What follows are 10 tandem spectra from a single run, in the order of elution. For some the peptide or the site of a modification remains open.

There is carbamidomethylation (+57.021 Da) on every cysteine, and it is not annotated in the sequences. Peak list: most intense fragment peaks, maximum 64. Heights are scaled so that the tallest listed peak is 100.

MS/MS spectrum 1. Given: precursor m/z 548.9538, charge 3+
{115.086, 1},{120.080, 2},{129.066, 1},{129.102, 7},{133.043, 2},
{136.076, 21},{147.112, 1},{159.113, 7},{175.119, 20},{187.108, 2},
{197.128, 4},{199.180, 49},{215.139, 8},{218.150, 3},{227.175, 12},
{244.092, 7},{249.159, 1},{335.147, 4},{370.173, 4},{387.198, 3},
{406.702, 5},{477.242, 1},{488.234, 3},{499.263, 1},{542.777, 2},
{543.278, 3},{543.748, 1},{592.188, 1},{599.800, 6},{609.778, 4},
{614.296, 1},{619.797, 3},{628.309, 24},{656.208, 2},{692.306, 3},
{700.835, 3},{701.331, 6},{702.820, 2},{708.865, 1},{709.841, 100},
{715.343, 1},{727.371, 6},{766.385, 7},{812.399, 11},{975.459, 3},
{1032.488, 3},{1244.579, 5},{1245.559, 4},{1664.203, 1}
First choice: LIYGNSNRPSGVPDR
Confidence: confident, 99%
Next best: -
Fragment matches:
175.12: y1
387.20: y3
727.37: y7
499.26: y9++
542.78: y10++
599.80: y11++
628.31: y12++
709.84: y13++
766.39: y14++
227.18: b2
370.17: y3-NH3
619.80: y12-NH3++
700.84: y13-H2O++
701.33: y13-NH3++
199.18: a2
197.13: VP internal
136.08: imm Y
Another precursor seems to contribute: EISVDQYPTHTSNR, charge 3, m/z 549.60; its peaks: y4 477.24, y5 614.30, y6 715.34, y7 812.40, y8 975.46

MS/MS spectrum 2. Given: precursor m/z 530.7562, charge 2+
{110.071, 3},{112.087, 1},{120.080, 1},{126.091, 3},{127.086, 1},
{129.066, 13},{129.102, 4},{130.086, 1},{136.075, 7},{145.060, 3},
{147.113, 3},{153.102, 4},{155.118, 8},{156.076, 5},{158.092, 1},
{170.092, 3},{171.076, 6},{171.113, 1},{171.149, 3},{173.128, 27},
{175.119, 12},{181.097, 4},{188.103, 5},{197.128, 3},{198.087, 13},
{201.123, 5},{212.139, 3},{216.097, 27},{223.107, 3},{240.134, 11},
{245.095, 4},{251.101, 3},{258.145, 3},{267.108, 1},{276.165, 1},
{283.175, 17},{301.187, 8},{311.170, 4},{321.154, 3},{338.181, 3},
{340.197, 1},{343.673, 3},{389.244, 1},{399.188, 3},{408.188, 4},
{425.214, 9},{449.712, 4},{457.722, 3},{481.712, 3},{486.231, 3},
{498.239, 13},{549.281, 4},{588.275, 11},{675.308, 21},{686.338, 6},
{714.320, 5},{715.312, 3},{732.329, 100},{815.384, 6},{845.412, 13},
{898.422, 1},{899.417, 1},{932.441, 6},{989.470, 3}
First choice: AGSLGSYSYR
Confidence: confident, 99%
Next best: -
Fragment matches:
175.12: y1
338.18: y2
425.21: y3
588.28: y4
675.31: y5
732.33: y6
845.41: y7
932.44: y8
989.47: y9
129.07: b2
216.10: b3
158.09: y1-NH3
321.15: y2-NH3
408.19: y3-NH3
714.32: y6-H2O
457.72: y8-H2O++
486.23: y9-H2O++
198.09: b3-H2O
311.17: b4-H2O
188.10: a3
145.06: GS internal
171.11: LG internal
173.13: SL-CO internal
201.12: SL internal
223.11: SY-CO internal
240.13: GSL-H2O internal
251.10: SY internal
258.15: GSL internal
112.09: imm R-NH3
136.08: imm Y

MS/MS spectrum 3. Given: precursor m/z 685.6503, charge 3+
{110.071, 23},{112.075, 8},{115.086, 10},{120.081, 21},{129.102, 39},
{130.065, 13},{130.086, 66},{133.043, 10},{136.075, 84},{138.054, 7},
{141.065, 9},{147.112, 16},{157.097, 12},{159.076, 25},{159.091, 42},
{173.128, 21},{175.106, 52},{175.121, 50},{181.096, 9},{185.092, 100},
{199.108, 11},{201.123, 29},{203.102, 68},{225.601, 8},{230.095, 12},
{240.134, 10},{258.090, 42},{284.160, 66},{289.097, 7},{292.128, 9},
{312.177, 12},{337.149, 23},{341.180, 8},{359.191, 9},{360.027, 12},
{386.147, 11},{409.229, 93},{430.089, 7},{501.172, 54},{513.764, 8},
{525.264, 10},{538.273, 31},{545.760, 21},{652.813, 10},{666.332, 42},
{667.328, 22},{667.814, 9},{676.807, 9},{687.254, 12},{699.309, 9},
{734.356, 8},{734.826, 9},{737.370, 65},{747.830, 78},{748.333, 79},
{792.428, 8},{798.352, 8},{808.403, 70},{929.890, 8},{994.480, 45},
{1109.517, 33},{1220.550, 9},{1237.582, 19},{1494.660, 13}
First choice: TTVTGTPCQDWAAQEPHR
Confidence: confident, 99%
Next best: -
Fragment matches:
175.12: y1
312.18: y2
409.23: y3
538.27: y4
666.33: y5
737.37: y6
808.40: y7
994.48: y8
1109.52: y9
1237.58: y10
699.31: y11++
1494.66: y12
747.83: y12++
798.35: y13++
203.10: b2
1220.55: y10-NH3
185.09: b2-H2O
284.16: b3-H2O
175.11: a2
141.07: TG-H2O internal
159.08: TG internal
173.13: TV-CO internal
181.10: TP-H2O internal
199.11: TP internal
201.12: TV internal
230.10: PC-CO internal
258.09: PC internal
289.10: CQ internal
359.19: TVTG internal
386.15: PCQ internal
687.25: PCQDW internal
110.07: imm H
133.04: imm C(cam)
159.09: imm W
748.33: y12++ 13C

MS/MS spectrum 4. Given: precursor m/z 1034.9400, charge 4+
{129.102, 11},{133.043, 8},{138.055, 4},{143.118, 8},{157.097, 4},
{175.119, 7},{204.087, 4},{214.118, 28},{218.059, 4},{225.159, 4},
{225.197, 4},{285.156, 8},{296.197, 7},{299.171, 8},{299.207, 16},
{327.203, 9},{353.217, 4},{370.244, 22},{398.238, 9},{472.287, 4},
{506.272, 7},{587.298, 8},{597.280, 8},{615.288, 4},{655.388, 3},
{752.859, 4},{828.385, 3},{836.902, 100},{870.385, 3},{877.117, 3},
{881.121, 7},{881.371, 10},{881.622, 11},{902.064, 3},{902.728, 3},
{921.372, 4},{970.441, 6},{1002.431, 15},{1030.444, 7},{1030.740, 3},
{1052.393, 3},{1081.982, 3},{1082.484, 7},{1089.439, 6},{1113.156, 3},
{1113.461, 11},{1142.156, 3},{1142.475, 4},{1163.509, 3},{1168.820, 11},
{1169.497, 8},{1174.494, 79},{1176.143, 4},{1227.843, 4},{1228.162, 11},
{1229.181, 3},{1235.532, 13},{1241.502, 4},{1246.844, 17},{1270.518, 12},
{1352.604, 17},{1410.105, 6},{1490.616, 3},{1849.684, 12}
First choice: GVGLAGCPSACQCN[Deamidated]PHGSYGGTCDPATGQCSCRPGVGGLR
Confidence: leaning, 80%
Next best: GVGLAGCPSACQCNPHGSYGGTCDPATGQCSCRPGVGGLR isolated at M+1 - doubtful, 5%
Fragment matches for the first candidate:
175.12: y1
655.39: y7
752.86: y14++
836.90: y16++
1081.98: y21++
1163.51: y22++
1235.53: y24++
1352.60: y26++
902.06: y26+++
1410.11: y27++
1113.46: y31+++
1142.48: y32+++
1228.16: y34+++
157.10: b2
214.12: b3
327.20: b4
398.24: b5
615.29: b7
1030.44: b11
828.39: y16-NH3++
597.28: b7-H2O
129.10: a2
299.21: a4
370.24: a5
587.30: a7
218.06: GC internal
299.17: GLAG internal
133.04: imm C(cam)
1082.48: y21++ 13C

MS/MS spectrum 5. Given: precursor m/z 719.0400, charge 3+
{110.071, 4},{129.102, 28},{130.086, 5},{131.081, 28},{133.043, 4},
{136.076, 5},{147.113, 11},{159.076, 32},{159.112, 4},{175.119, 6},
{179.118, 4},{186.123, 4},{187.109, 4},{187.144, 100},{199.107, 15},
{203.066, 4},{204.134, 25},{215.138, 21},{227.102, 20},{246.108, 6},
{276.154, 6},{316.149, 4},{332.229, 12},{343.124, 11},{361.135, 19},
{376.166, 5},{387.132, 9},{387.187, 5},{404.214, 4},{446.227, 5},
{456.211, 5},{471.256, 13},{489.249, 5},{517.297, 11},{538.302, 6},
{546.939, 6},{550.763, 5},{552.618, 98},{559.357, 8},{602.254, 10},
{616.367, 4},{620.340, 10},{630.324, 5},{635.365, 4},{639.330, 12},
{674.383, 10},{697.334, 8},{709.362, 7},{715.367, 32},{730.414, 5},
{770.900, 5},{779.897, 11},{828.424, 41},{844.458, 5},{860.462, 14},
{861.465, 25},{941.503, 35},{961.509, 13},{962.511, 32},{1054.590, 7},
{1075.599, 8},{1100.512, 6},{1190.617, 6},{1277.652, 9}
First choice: [Acetyl]-DKTLPECSKLPNNVLQEK
Confidence: fairly confident, 95%
Next best: -
Fragment matches:
147.11: y1
276.15: y2
404.21: y3
517.30: y4
616.37: y5
730.41: y6
844.46: y7
941.50: y8
471.26: y8++
1054.59: y9
635.37: y11++
779.90: y13++
828.42: y14++
387.19: b3
129.10: y1-H2O
130.09: y1-NH3
770.90: y13-H2O++
376.17: CSK internal
387.13: PEC internal
489.25: CSKL internal
538.30: PNNVL internal
133.04: imm C(cam)

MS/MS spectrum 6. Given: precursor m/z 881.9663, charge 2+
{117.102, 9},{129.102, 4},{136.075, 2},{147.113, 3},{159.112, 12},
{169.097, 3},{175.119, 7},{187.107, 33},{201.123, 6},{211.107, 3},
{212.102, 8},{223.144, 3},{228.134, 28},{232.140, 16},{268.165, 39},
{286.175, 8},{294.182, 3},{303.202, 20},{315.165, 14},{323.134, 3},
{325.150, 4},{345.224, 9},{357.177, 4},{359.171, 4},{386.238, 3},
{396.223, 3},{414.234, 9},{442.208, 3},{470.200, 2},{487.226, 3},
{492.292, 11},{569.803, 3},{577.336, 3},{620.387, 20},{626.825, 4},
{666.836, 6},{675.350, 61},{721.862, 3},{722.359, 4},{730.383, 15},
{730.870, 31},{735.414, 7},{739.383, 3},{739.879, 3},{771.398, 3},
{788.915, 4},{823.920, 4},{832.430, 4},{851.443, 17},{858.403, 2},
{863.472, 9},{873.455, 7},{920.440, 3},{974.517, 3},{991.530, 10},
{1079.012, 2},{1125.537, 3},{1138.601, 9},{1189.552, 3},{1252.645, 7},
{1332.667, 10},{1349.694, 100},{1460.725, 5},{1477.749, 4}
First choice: VSVQPNFQQDKFLGR
Confidence: confident, 99%
Next best: -
Fragment matches:
175.12: y1
232.14: y2
345.22: y3
492.29: y4
620.39: y5
735.41: y6
863.47: y7
991.53: y8
1138.60: y9
569.80: y9++
1252.65: y10
626.83: y10++
1349.69: y11
675.35: y11++
1477.75: y12
739.38: y12++
788.92: y13++
832.43: y14++
187.11: b2
286.18: b3
414.23: b4
1332.67: y11-NH3
666.84: y11-NH3++
1460.73: y12-NH3
730.87: y12-NH3++
823.92: y14-NH3++
169.10: b2-H2O
268.17: b3-H2O
396.22: b4-H2O
1125.54: b10-H2O
159.11: a2
386.24: a4
873.46: precursor-NH3++
212.10: PN internal
228.13: VQ internal
315.17: SVQ internal
359.17: PNF internal
487.23: QPNF internal
739.88: y12++ 13C

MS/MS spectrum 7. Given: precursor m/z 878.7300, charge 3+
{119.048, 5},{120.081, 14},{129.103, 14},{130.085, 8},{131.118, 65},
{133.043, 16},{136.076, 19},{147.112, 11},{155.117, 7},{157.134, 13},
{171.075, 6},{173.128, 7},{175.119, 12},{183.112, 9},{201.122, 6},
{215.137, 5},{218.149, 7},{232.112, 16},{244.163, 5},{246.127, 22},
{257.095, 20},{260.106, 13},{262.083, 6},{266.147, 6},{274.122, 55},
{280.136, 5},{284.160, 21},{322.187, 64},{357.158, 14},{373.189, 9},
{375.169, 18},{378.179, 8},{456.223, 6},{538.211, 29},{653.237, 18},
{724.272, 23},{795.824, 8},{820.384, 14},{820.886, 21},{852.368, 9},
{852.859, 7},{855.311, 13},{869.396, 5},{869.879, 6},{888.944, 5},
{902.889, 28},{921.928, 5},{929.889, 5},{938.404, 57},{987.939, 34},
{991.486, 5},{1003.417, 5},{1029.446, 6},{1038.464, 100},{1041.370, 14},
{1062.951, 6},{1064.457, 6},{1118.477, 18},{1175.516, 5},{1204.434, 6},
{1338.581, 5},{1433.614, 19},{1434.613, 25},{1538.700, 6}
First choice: [Acetyl]-DKLCTVATLRETYGEMADCCAK
Confidence: fairly confident, 90%
Next best: DK[Acetyl]LCTVATLRETYGEMADCCAK - doubtful, 10%
The fragments leave the site open.
Fragment matches for the first candidate:
147.11: y1
218.15: y2
378.18: y3
538.21: y4
653.24: y5
724.27: y6
855.31: y7
1041.37: y9
1204.43: y10
795.82: y13++
852.37: y14++
902.89: y15++
938.40: y16++
987.94: y17++
1038.46: y18++
1118.48: y19++
280.14: b4++
991.49: b17++
129.10: y1-H2O
130.09: y1-NH3
201.12: y2-NH3
929.89: y16-NH3++
1029.45: y18-H2O++
215.14: TL internal
246.13: LC-CO internal
262.08: CT internal
274.12: LC internal
357.16: LCT-H2O internal
375.17: LCT internal
133.04: imm C(cam)
136.08: imm Y

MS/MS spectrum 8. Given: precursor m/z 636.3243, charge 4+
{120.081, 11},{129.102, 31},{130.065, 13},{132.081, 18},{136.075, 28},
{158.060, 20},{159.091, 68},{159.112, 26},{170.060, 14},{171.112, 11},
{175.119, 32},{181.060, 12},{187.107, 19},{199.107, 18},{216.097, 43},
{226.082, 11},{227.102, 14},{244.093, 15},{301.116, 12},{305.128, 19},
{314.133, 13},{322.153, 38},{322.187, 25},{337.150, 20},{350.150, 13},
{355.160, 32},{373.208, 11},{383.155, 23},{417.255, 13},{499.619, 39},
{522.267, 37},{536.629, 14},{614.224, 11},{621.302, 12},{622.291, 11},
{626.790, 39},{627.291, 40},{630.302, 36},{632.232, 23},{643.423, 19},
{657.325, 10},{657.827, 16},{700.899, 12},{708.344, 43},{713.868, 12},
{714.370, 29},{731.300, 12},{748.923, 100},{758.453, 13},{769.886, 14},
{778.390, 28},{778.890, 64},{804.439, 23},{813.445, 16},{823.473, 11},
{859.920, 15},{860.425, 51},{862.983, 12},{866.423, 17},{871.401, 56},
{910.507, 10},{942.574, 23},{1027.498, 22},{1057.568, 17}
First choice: VSPTDCSAVEPEAEKALDLINKR
Confidence: fairly confident, 90%
Next best: -
Fragment matches:
175.12: y1
417.26: y3
643.42: y5
758.45: y6
942.57: y8
748.92: y13++
499.62: y13+++
813.45: y14++
862.98: y15++
187.11: b2
804.44: y14-H2O++
159.11: a2
314.13: PTD internal
632.23: PTDCSA internal
Another precursor seems to contribute: QDGVYWAEFR, charge 2, m/z 635.80; its peaks: b2 244.09, b3 301.12, y2 322.19, y4 522.27, y5 708.34, y8 1027.50

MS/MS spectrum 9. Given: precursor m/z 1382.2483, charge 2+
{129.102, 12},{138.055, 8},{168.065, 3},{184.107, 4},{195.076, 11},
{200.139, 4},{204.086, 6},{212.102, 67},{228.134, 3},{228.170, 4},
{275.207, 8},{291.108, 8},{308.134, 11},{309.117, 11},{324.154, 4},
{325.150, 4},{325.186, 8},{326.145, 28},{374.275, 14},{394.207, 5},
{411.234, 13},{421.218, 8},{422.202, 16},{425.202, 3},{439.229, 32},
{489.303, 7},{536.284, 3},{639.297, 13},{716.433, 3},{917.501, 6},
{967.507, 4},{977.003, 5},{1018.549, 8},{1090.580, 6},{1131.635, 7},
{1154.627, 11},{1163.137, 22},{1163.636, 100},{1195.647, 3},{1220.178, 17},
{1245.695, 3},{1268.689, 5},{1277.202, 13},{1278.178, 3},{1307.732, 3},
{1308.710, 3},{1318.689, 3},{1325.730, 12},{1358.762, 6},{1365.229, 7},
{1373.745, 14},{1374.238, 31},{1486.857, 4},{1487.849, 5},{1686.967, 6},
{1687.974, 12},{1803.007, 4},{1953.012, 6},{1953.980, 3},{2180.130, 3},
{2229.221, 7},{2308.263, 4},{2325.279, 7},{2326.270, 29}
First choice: NPNLPPETVDSLKNILTSNNIDVKK
Confidence: confident, 99%
Next best: -
Fragment matches:
275.21: y2
374.28: y3
489.30: y4
716.43: y6
917.50: y8
1018.55: y9
1131.64: y10
1358.76: y12
1486.86: y13
1686.97: y15
2325.28: y21
1163.14: y21++
212.10: b2
326.15: b3
439.23: b4
536.28: b5
967.51: b18++
129.10: y1-H2O
1154.63: y21-NH3++
195.08: b2-NH3
308.13: b3-H2O
309.12: b3-NH3
421.22: b4-H2O
422.20: b4-NH3
184.11: a2
411.23: a4
1373.75: precursor-NH3++
200.14: NL-CO internal
228.13: NL internal
228.17: VK internal
324.15: PPE internal
325.19: PNL internal
425.20: PPET internal
639.30: PPETVD internal
1374.24: precursor-NH3++ 13C
1487.85: y13 13C
1687.97: y15 13C

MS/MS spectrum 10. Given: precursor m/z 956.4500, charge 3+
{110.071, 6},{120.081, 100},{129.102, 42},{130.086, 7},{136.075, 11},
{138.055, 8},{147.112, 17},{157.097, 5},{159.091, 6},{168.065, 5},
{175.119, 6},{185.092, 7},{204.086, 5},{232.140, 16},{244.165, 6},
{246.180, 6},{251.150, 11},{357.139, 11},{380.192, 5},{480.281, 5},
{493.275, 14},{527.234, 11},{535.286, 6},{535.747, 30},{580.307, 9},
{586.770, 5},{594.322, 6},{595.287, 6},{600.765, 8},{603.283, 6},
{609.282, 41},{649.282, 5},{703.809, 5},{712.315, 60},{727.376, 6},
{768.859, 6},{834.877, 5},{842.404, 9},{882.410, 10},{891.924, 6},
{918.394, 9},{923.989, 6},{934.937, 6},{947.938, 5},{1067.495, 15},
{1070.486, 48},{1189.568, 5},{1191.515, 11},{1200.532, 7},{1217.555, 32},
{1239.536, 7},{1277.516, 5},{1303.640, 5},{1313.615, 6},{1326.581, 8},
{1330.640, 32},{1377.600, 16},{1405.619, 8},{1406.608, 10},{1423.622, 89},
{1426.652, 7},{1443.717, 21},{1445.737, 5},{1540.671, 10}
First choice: HLEISFDNNFLIPSGDGQCQNSFVK isolated at M+1
Confidence: fairly confident, 90%
Next best: -
Fragment matches:
147.11: y1
246.18: y2
480.28: y4
594.32: y5
882.41: y7
1067.50: y9
1239.54: y11
1326.58: y12
1423.62: y13
712.32: y13++
768.86: y14++
251.15: b2
380.19: b3
493.28: b4
580.31: b5
727.38: b6
842.40: b7
1070.49: b9
535.75: b9++
1217.56: b10
609.28: b10++
1330.64: b11
1443.72: b12
129.10: y1-H2O
130.09: y1-NH3
1405.62: y13-H2O
1406.61: y13-NH3
703.81: y13-NH3++
527.23: b9-NH3++
1200.53: b10-NH3
600.77: b10-NH3++
1313.62: b11-NH3
891.92: b16-NH3++
157.10: PS-CO internal
185.09: PS internal
357.14: PSGD internal
110.07: imm H
120.08: imm F

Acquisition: Organism: Homo sapiens. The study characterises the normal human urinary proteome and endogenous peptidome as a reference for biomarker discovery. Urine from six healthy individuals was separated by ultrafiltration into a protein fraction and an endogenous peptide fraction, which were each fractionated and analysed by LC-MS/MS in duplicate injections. Conditions of this sample: material: urine; clinical group: healthy; extract: protein fraction (ultrafiltration retentate, digested); fraction: fraction 6; method: LC-MS/MS, Q Exactive. MS/MS fragmentation: HCD.